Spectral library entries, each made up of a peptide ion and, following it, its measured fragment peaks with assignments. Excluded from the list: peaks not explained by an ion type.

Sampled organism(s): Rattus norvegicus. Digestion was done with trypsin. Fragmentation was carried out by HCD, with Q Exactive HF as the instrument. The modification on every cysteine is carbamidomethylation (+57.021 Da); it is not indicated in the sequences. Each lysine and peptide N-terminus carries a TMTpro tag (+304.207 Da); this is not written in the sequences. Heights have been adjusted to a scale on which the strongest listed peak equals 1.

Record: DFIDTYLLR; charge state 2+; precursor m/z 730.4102
Peak: 665.398, Intensity: 1.00 y(5)
Peak: 175.119, Intensity: 0.68 y(1)
Peak: 1040.578, Intensity: 0.36 y(8)
Peak: 136.076, Intensity: 0.30 Imm-Y
Peak: 795.421, Intensity: 0.27 b(4)
Peak: 265.118, Intensity: 0.23 int TY
Peak: 420.241, Intensity: 0.23 b(1)
Peak: 567.310, Intensity: 0.21 b(2)
Peak: 271.176, Intensity: 0.17 y(2)-NH3
Peak: 120.081, Intensity: 0.16 Imm-F
Peak: 896.469, Intensity: 0.14 b(5)
Peak: 158.093, Intensity: 0.13 y(1)-NH3
Peak: 378.202, Intensity: 0.12 int TYL
Peak: 878.458, Intensity: 0.11 b(5)-H2O
Peak: 680.394, Intensity: 0.11 b(3)
Peak: 237.123, Intensity: 0.10 int TY-CO
Peak: 384.260, Intensity: 0.10 y(3)-NH3
Peak: 288.203, Intensity: 0.09 y(2)
Peak: 564.351, Intensity: 0.09 y(4)
Peak: 362.134, Intensity: 0.07 int DTY-H2O
Peak: 305.214, Intensity: 0.07 cleaved tag
Peak: 401.287, Intensity: 0.06 y(3)
Peak: 780.426, Intensity: 0.06 y(6)
Peak: 376.187, Intensity: 0.05 int FID
Peak: 380.146, Intensity: 0.05 int DTY
Confidence: 99%

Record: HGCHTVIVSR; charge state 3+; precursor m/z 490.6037
Peak: 175.119, Intensity: 1.00 y(1)
Peak: 674.420, Intensity: 0.49 y(6)
Peak: 573.372, Intensity: 0.47 y(5)
Peak: 221.640, Intensity: 0.44 b(1)(2+)
Peak: 499.295, Intensity: 0.44 b(2)
Peak: 474.304, Intensity: 0.41 y(4)
Peak: 442.274, Intensity: 0.37 b(1)
Peak: 158.093, Intensity: 0.36 y(1)-NH3
Peak: 305.215, Intensity: 0.34 cleaved tag
Peak: 631.331, Intensity: 0.30 a(3)
Peak: 659.325, Intensity: 0.29 b(3)
Peak: 245.125, Intensity: 0.29 y(2)-NH3
Peak: 440.214, Intensity: 0.28 b(5)-H2O(2+)
Peak: 201.124, Intensity: 0.25 int TV
Peak: 414.279, Intensity: 0.23 a(1)
Peak: 213.160, Intensity: 0.21 int VI
Peak: 173.129, Intensity: 0.19 int TV-CO
Peak: 344.193, Intensity: 0.18 y(3)-NH3
Peak: 185.165, Intensity: 0.17 int VI-CO
Peak: 314.207, Intensity: 0.17 int TVI
Peak: 361.220, Intensity: 0.16 y(3)
Peak: 1028.534, Intensity: 0.14 y(9)
Peak: 239.114, Intensity: 0.13 int HT
Peak: 262.151, Intensity: 0.13 y(2)
Peak: 793.467, Intensity: 0.12 y(7)-H2O
Peak: 811.478, Intensity: 0.11 y(7)
Peak: 298.097, Intensity: 0.11 int CH
Confidence: 99%

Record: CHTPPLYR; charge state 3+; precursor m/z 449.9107
Peak: 465.245, Intensity: 1.00 b(1)
Peak: 548.320, Intensity: 0.85 y(4)
Peak: 645.372, Intensity: 0.71 y(5)
Peak: 175.119, Intensity: 0.66 y(1)
Peak: 305.214, Intensity: 0.43 cleaved tag
Peak: 437.250, Intensity: 0.37 a(1)
Peak: 136.076, Intensity: 0.31 Imm-Y
Peak: 211.144, Intensity: 0.24 int PL
Peak: 183.149, Intensity: 0.23 int PL-CO
Peak: 158.093, Intensity: 0.20 y(1)-NH3
Peak: 338.182, Intensity: 0.20 y(2)
Peak: 321.156, Intensity: 0.18 y(2)-NH3
Peak: 195.113, Intensity: 0.17 int PP
Peak: 531.293, Intensity: 0.14 y(4)-NH3
Peak: 308.197, Intensity: 0.13 int PPL
Peak: 602.305, Intensity: 0.13 b(2)
Peak: 574.310, Intensity: 0.12 a(2)
Peak: 301.655, Intensity: 0.12 b(2)(2+)
Peak: 628.344, Intensity: 0.11 y(5)-NH3
Confidence: 99%